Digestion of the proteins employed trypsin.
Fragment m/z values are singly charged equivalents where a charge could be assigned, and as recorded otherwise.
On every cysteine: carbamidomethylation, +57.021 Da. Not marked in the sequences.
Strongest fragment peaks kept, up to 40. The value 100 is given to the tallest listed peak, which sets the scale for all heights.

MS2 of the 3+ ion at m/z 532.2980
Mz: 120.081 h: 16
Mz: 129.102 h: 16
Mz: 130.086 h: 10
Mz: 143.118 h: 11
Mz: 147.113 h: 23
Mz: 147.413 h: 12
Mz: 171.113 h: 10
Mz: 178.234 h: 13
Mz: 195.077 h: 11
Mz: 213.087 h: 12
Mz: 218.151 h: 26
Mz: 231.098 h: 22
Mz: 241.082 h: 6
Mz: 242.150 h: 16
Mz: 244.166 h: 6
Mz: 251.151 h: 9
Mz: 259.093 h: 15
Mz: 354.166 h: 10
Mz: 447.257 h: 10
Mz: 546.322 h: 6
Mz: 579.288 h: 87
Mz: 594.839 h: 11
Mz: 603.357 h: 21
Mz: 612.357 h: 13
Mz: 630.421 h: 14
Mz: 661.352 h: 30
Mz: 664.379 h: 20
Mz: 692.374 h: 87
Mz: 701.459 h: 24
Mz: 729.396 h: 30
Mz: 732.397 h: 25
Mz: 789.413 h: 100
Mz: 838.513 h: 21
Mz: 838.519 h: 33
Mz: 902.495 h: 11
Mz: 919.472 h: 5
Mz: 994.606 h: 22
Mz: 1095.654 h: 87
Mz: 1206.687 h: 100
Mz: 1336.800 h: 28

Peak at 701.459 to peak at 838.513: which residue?
The observed gap, 137.054, agrees with the residue mass of histidine (H), 137.059.

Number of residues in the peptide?
A total of 15 residues.

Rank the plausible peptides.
{"EELQTGVHALSIVAK": 0.99}

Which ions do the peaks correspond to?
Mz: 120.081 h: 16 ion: unassigned
Mz: 129.102 h: 16 ion: y1-H2O
Mz: 130.086 h: 10 ion: y1-NH3
Mz: 143.118 h: 11 ion: int VA-CO
Mz: 147.113 h: 23 ion: y1
Mz: 147.413 h: 12 ion: unassigned
Mz: 171.113 h: 10 ion: int VA
Mz: 178.234 h: 13 ion: unassigned
Mz: 195.077 h: 11 ion: unassigned
Mz: 213.087 h: 12 ion: unassigned
Mz: 218.151 h: 26 ion: y2
Mz: 231.098 h: 22 ion: a2
Mz: 241.082 h: 6 ion: b2-H2O
Mz: 242.150 h: 16 ion: int LQ
Mz: 244.166 h: 6 ion: unassigned
Mz: 251.151 h: 9 ion: unassigned
Mz: 259.093 h: 15 ion: b2
Mz: 354.166 h: 10 ion: b3-H2O
Mz: 447.257 h: 10 ion: unassigned
Mz: 546.322 h: 6 ion: unassigned
Mz: 579.288 h: 87 ion: unassigned
Mz: 594.839 h: 11 ion: unassigned
Mz: 603.357 h: 21 ion: y12-H2O++
Mz: 612.357 h: 13 ion: y12++
Mz: 630.421 h: 14 ion: y6
Mz: 661.352 h: 30 ion: unassigned
Mz: 664.379 h: 20 ion: unassigned
Mz: 692.374 h: 87 ion: unassigned
Mz: 701.459 h: 24 ion: y7
Mz: 729.396 h: 30 ion: unassigned
Mz: 732.397 h: 25 ion: unassigned
Mz: 789.413 h: 100 ion: unassigned
Mz: 838.513 h: 21 ion: y8
Mz: 838.519 h: 33 ion: unassigned
Mz: 902.495 h: 11 ion: unassigned
Mz: 919.472 h: 5 ion: unassigned
Mz: 994.606 h: 22 ion: y10
Mz: 1095.654 h: 87 ion: y11
Mz: 1206.687 h: 100 ion: y12-NH3
Mz: 1336.800 h: 28 ion: y13

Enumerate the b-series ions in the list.
b2.

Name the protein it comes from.
BolA-like protein DDB_G0274169 (LOC113500454, A0A7E5W9B6, Trichoplusia ni), residues 86 to 100.